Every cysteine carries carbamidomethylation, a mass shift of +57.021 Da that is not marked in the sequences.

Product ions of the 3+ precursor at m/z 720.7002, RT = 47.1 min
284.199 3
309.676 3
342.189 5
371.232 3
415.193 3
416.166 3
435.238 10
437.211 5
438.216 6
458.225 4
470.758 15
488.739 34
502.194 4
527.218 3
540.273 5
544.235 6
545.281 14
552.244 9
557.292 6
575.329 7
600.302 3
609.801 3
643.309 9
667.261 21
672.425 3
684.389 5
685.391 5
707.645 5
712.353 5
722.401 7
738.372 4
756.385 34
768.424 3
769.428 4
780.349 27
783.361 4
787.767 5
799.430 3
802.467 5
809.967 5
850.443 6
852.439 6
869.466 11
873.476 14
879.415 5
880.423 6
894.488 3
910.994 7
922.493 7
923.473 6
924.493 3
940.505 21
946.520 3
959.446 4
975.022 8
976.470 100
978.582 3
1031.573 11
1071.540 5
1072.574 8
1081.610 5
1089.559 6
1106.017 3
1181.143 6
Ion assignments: 437.211 y3 +FDR | 552.244 y4 +D | 667.261 y5 +D | 780.349 y6 +L | 879.415 y7 +V | 976.470 y8 +P | 488.739 y8++ | 1089.559 y9 +L | 545.281 y9++ | 415.193 b4 | 544.235 b5 +E | 643.309 b6 +V | 756.385 b7 +L | 869.466 b8 +L | 940.505 b9 +A | 1071.540 b10 +M | 959.446 y8-NH3 | 527.218 b5-NH3 | 738.372 b7-H2O | 852.439 b8-NH3 | 922.493 b9-H2O | 923.473 b9-NH3
Peptide candidates:
  TANQEVLLAMLPVLDDFDR, 99%
Chemical formula: C95H154N24O31S
Mass error: -6.7 ppm
Explained intensity: 60%
Cleavages seen: 13 of 18
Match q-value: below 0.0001
Source protein: Protein GrpE (grpE, A0A444W4F2)
Measured neutral mass: 2159.079 Da

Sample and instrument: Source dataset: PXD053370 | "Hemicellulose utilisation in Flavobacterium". Sample from Flavobacterium sp. F52. The sample: strain: DSM2064 (UW101); material: whole cells; medium: minimal A medium with glucose. Digestion was done with trypsin. Measured on Orbitrap Fusion.